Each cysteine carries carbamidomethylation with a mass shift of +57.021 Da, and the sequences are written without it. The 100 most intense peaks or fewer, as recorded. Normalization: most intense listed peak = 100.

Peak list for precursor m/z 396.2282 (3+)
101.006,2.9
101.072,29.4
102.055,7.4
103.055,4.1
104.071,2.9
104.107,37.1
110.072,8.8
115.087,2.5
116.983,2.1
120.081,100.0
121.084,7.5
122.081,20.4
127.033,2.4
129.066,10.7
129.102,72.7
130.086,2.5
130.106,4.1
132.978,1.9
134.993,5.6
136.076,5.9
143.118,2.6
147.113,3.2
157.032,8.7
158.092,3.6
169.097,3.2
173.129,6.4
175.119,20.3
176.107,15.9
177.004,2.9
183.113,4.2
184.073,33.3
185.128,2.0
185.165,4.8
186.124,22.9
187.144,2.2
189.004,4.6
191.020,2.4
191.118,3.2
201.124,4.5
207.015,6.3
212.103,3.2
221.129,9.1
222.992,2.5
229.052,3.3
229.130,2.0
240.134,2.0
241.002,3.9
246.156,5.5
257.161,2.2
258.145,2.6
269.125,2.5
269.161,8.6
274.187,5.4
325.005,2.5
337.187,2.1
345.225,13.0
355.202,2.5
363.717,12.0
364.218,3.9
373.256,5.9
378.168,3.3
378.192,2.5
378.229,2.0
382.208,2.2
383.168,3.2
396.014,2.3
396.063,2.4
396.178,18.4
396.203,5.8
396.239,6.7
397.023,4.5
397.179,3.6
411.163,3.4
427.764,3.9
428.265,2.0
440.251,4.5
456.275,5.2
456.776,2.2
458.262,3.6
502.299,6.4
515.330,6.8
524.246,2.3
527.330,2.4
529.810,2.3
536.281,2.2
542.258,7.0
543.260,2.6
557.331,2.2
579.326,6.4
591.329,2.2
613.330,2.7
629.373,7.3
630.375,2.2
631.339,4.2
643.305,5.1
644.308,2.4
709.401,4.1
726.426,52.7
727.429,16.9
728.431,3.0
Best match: GAFGKPNGLVAR - very strong
Modifications: none; Formula: C53H87N17O14; Precursor mass error: +0.8 ppm; Share of listed intensity explained: 40%
Identified fragments: 175.12 [y(1) +R], 246.16 [y(2) +A], 345.23 [y(3) +V], 515.33 [y(5) +GL], 629.37 [y(6) +N], 726.43 [y(7) +P], 363.72 [y(7)++], 427.76 [y(8)++ +K], 456.28 [y(9)++ +G], 529.81 [y(10)++ +F], 129.07 [b(2) +GA], 158.09 [y(1)-NH3], 229.13 [y(2)-NH3], 709.40 [y(7)-NH3], 355.20 [y(7)-NH3++], 101.07 [a(2)], 269.13 [int PNG], 382.21 [int PNGL], 120.08 [imm F], 121.08 [imm F isotope], 364.22 [y(7)++ isotope], 428.27 [y(8)++ isotope], 456.78 [y(9)++ isotope], 630.38 [y(6) isotope], 727.43 [y(7) isotope], 728.43 [y(7) 2nd isotope]
Likely also present: KEVTVEEVVR, charge 3, m/z 396.56; its peaks: 258.15 [b(2)], 274.19 [y(2)], 373.26 [y(3)], 458.26 [b(4)], 502.30 [y(4)], 557.33 [b(5)], 631.34 [y(5)]

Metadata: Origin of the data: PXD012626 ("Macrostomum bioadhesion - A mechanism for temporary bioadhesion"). Taxon: Macrostomum lignano. Recorded for this sample: strain: DV1. Proteins were proteolysed with trypsin. Note that the data were acquired on Q Exactive with HCD fragmentation.